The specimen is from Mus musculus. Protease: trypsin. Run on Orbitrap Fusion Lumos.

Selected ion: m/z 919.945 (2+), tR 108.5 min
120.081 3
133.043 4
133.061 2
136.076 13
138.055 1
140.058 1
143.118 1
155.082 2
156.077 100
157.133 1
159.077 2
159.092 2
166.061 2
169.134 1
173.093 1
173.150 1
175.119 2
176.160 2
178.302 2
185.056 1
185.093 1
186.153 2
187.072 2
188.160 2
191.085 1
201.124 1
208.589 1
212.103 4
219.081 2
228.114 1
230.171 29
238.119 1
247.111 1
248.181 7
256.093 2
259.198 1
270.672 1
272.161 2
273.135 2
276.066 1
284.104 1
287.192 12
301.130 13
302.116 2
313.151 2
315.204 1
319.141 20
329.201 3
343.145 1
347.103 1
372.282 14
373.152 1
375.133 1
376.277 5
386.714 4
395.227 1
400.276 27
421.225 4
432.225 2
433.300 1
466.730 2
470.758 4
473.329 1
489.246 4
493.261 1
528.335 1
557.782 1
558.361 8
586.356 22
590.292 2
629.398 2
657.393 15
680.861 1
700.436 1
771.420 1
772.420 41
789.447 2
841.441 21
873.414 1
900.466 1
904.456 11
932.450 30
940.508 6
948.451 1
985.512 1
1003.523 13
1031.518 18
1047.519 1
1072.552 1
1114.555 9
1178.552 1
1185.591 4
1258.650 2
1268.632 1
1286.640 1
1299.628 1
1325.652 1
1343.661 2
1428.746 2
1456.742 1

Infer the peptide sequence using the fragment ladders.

Since the precursor at m/z 919.945 has charge 2+, its neutral mass is 1837.875 Da.

y series | from C-terminus | start H2O + H+ (19.018):
y1 156.077: +137.059 = H
y2 319.141: +163.064 = Y
y3 432.225: +113.084 = L/I
y4 489.246: +57.021 = G
y5 590.292: +101.046 = T
What remains between the final y ion and the whole peptide (MH+)? 1248.59 = a stretch that the mass alone does not identify

The b-ion series, read from the N-terminus, with a start of 1.007 (one proton):
b1 287.192: +286.185 = G with the terminal +229.16
b2 400.276: +113.084 = L/I
b3 586.356: +186.080 = W
b4 657.393: +71.037 = A
b5 772.420: +115.027 = D
b6 932.450: +160.030 = C(+57.02)
b7 1031.518: +99.068 = V
b8 1178.552: +147.034 = M(+15.99)

The complement of y 590.292 lies 71.05 from b 1178.552: A

The sequence assigned to this spectrum is (tmt)-GLWADC(cam)VM(ox)ATGLYH, and its computed mass is 1837.869 Da. Telling L from I takes more than these masses.

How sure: 99%
Fragment ions: y1+ 156.077, b5+ 772.420, b6+ 932.450, whole tag 230.171, b2+ 400.276, b3+ 586.356, y2+ 319.141, b7+ 1031.518, b4+ 657.393, a2+ 372.282, y2-H2O+ 301.130, imm(Y) 136.076, a7+ 1003.523, b1+ 287.192, a6+ 904.456, b8-CH4SO+ 1114.555, a3+ 558.361, y4+ 489.246, imm(C(cam)) 133.043, b9-CH4SO+ 1185.591, imm(W) 159.092, int. AD 187.072, b11-CH4SO+ 1343.661, int. M(ox)A 219.081, a4+ 629.398, y5+ 590.292, int. AT-H2O 155.082, int. TG 159.077, int. TGL 272.161, y3+ 432.225, int. WAD 373.152, int. ADC(cam) 347.103, b12-CH4SO+ 1456.742, a1+ 259.198, b8+ 1178.552, int. DC(cam) 276.066, int. DC(cam)V 375.133, int. M(ox)A-CO 191.085, b10-CH4SO+ 1286.640, int. AT 173.093, int. VM(ox) 247.111